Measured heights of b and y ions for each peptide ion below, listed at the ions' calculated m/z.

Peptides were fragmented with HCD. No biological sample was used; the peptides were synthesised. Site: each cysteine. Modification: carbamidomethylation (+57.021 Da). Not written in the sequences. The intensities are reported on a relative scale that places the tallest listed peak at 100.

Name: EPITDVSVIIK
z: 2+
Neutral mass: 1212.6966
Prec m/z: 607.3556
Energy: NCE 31
m/z (Th) | intensity | Annotation
---: | ---: | ---:
147.113 | 100 | y1
227.103 | 25 | b2
260.197 | 28 | y2
340.187 | 1 | b3
373.281 | 19 | y3
472.349 | 15 | y4
542.834 | 8 | y10++
556.261 | 6 | b5
559.381 | 27 | y5
658.450 | 27 | y6
742.362 | 2 | b7
773.477 | 51 | y7
841.430 | 5 | b8
874.524 | 77 | y8
954.514 | 1 | b9
987.608 | 13 | y9
1067.598 | 1 | b10

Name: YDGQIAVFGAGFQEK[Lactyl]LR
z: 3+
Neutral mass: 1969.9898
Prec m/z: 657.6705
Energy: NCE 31
m/z (Th) | intensity | Annotation
---: | ---: | ---:
175.119 | 67 | y1
279.098 | 15 | b2
288.203 | 38 | y2
309.184 | 4 | y4++
336.119 | 8 | b3
446.748 | 9 | y6++
464.178 | 36 | b4
488.319 | 35 | y3
539.288 | 9 | y9++
577.262 | 8 | b5
612.822 | 7 | y10++
617.362 | 100 | y4
648.299 | 40 | b6
745.420 | 89 | y5
747.367 | 35 | b7
754.417 | 5 | y13++
818.446 | 5 | y14++
892.489 | 32 | y6
894.436 | 11 | b8
904.471 | 21 | y16++
949.510 | 88 | y7
1020.547 | 32 | y8
1077.569 | 60 | y9
1079.516 | 2 | b11
1224.637 | 17 | y10
1323.706 | 8 | y11
1507.827 | 6 | y13

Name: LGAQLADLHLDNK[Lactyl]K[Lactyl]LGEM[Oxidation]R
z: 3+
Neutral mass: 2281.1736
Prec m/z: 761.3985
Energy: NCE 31
m/z (Th) | intensity | Annotation
---: | ---: | ---:
171.113 | 77 | b2
175.119 | 100 | y1
242.150 | 63 | b3
322.154 | 15 | y2
370.208 | 58 | b4
411.213 | 12 | y6++
508.218 | 44 | y4
511.271 | 4 | y7++
568.292 | 13 | y8++
621.302 | 27 | y5
682.348 | 8 | y10++
750.877 | 6 | y11++
782.441 | 3 | b8
807.419 | 14 | y12++
821.419 | 33 | y6
864.933 | 12 | y13++
887.989 | 7 | b15++
900.451 | 15 | y14++
956.993 | 22 | y15++
1021.535 | 10 | y7
1032.584 | 9 | b10
1056.541 | 4 | y17++
1085.052 | 18 | y18++
1147.611 | 2 | b11
1250.604 | 36 | y9
1261.654 | 1 | b12
1363.689 | 1 | y10
1500.748 | 7 | y11

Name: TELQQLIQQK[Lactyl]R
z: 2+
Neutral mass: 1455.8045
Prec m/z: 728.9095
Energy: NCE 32
m/z (Th) | intensity | Annotation
---: | ---: | ---:
175.119 | 85 | y1
231.098 | 100 | b2
344.182 | 25 | b3
372.722 | 2 | y5++
375.235 | 29 | y2
429.264 | 3 | y6++
472.240 | 15 | b4
503.294 | 32 | y3
557.322 | 19 | y8++
600.299 | 19 | b5
613.864 | 2 | y9++
631.352 | 77 | y4
678.386 | 1 | y10++
713.383 | 6 | b6
744.436 | 72 | y5
857.520 | 55 | y6
954.525 | 3 | b8
1226.722 | 11 | y9
1282.700 | 2 | b10

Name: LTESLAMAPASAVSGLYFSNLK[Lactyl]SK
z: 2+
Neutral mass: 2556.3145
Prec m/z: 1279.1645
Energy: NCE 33
m/z (Th) | intensity | Annotation
---: | ---: | ---:
147.113 | 7 | y1
215.139 | 16 | b2
234.145 | 9 | y2
434.261 | 34 | y3
544.298 | 12 | b5
547.345 | 18 | y4
615.335 | 16 | b6
661.388 | 14 | y5
748.420 | 29 | y6
895.488 | 33 | y7
1058.552 | 32 | y8
1228.657 | 30 | y10
1315.689 | 41 | y11
1485.795 | 17 | y13
1740.917 | 100 | y16
1811.954 | 31 | y17

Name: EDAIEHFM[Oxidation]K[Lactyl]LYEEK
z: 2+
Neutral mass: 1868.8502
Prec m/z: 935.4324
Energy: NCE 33
m/z (Th) | intensity | Annotation
---: | ---: | ---:
147.113 | 100 | y1
245.077 | 72 | b2
276.155 | 76 | y2
316.114 | 95 | b3
405.198 | 26 | y3
429.198 | 17 | b4
568.261 | 51 | y4
681.345 | 20 | y5
695.299 | 38 | b6
842.368 | 42 | b7
989.403 | 19 | b8
1175.565 | 24 | y8
1189.519 | 34 | b9
1302.604 | 20 | b10
1312.624 | 39 | y9

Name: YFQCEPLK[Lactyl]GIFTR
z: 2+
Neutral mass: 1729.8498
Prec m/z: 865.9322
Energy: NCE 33
m/z (Th) | intensity | Annotation
---: | ---: | ---:
175.119 | 18 | y1
276.167 | 4 | y2
311.139 | 12 | b2
423.235 | 8 | y3
439.198 | 12 | b3
502.300 | 5 | y8++
536.319 | 5 | y4
593.341 | 27 | y5
793.457 | 12 | y6
906.541 | 4 | y7
1003.594 | 100 | y8
1132.636 | 23 | y9

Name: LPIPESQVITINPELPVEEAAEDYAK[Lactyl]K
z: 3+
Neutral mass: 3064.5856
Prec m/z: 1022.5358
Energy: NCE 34
m/z (Th) | intensity | Annotation
---: | ---: | ---:
147.113 | 10 | y1
211.144 | 17 | b2
324.228 | 7 | b3
347.229 | 24 | y2
418.266 | 16 | y3
550.324 | 3 | b5
581.329 | 22 | y4
637.356 | 2 | b6
696.356 | 17 | y5
711.343 | 14 | y12++
765.414 | 15 | b7
767.885 | 5 | y13++
825.399 | 19 | y6
864.483 | 49 | b8
880.933 | 2 | y15++
896.436 | 29 | y7
967.473 | 22 | y8
977.567 | 31 | b9
1078.614 | 23 | b10
1096.516 | 17 | y9
1191.698 | 14 | b11
1225.558 | 30 | y10
1305.741 | 28 | b12
1324.627 | 10 | y11
1421.679 | 100 | y12
1531.837 | 2 | b14
1534.764 | 12 | y13
1644.921 | 3 | b15
1663.806 | 1 | y14
1760.859 | 8 | y15
1874.902 | 2 | y16

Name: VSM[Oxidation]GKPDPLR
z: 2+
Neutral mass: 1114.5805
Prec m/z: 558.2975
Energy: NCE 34
m/z (Th) | intensity | Annotation
---: | ---: | ---:
175.119 | 19 | y1
187.108 | 4 | b2
363.219 | 2 | y6++
385.256 | 100 | y3
391.165 | 3 | b4
465.247 | 7 | y8++
508.763 | 21 | y9++
597.336 | 68 | y5
725.430 | 7 | y6
731.339 | 15 | b7
782.452 | 19 | y7
929.487 | 3 | y8